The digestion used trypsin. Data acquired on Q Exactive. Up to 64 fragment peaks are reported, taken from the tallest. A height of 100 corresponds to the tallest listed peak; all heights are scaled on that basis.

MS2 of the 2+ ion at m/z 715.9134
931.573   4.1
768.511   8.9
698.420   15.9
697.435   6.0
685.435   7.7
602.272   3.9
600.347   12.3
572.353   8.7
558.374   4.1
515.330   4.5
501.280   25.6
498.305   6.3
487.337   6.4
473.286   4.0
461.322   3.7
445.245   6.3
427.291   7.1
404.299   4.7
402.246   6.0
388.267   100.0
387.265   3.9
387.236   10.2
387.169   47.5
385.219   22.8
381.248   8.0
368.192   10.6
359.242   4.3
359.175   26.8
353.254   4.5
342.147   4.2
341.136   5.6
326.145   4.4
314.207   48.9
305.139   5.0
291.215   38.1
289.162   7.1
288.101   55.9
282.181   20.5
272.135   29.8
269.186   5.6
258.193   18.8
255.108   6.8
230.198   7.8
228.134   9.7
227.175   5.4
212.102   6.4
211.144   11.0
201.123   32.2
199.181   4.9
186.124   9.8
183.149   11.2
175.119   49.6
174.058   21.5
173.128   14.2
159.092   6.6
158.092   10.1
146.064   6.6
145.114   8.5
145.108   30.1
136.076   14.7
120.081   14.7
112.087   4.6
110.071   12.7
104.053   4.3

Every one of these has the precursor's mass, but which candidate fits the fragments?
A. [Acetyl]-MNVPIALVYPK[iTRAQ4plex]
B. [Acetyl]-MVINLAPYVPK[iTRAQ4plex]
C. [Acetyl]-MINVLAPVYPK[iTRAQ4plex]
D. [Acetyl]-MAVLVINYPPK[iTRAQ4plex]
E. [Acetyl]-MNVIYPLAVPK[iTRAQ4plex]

[Acetyl]-MNVIYPLAVPK[iTRAQ4plex], listed as E.

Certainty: 99%
Peak annotations:
Imm-M: 104.05
Imm-Y: 136.08
whole tag: 145.11
a1: 146.06
b1: 174.06
int. PLA: 282.18
b2: 288.10
y1: 291.22
a3: 359.18
int. PLAV: 381.25
b3: 387.17
y2: 388.27
int. YPLA: 445.25
y3: 487.34
y4: 558.37
y6: 768.51
y7: 931.57